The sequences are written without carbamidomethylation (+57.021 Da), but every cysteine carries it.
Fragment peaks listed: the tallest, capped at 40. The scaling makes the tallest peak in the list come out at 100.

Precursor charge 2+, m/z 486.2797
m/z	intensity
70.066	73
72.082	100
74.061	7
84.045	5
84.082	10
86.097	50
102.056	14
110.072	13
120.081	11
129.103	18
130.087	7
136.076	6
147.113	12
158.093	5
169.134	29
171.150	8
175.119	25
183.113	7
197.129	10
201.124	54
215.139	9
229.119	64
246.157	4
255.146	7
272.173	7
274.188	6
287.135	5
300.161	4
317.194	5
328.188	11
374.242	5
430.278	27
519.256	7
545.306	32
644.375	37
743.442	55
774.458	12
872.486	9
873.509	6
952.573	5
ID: VEVVDLAAR, 99%
PTMs: none
Mass error: +0.1 ppm
Intensity explained: 64%
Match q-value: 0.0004
Protein's organism: Streptomyces rimosus
Observed mass: 970.545 Da
Order taken from the database: none
Matched peaks:
70.066	73	?
72.082	100	Imm-V
74.061	7	?
84.045	5	Imm-E-18
84.082	10	?
86.097	50	Imm-L/I
102.056	14	Imm-E
110.072	13	?
120.081	11	?
129.103	18	?
130.087	7	?
136.076	6	?
147.113	12	?
158.093	5	y1-17
169.134	29	?
171.150	8	?
175.119	25	y1
183.113	7	?
197.129	10	?
201.124	54	a2
215.139	9	?
229.119	64	b2
246.157	4	y2
255.146	7	?
272.173	7	?
274.188	6	?
287.135	5	?
300.161	4	?
317.194	5	y3
328.188	11	b3
374.242	5	?
430.278	27	y4
519.256	7	?
545.306	32	y5
644.375	37	y6
743.442	55	y7
774.458	12	?
872.486	9	y8
873.509	6	?
952.573	5	?

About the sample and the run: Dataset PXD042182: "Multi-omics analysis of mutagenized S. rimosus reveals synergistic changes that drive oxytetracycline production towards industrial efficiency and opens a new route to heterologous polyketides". organism=Streptomyces rimosus subsp. rimosus. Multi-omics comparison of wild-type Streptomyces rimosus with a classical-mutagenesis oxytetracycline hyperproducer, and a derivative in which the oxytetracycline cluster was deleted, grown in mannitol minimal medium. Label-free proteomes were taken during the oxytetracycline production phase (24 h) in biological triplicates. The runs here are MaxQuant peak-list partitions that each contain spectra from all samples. Experimental condition: material: cells. The protease here was trypsin. What were the spectra measured on? Q Exactive HF. The peak lists were processed by MaxQuant, which moves fragments of known charge to their 1+ m/z.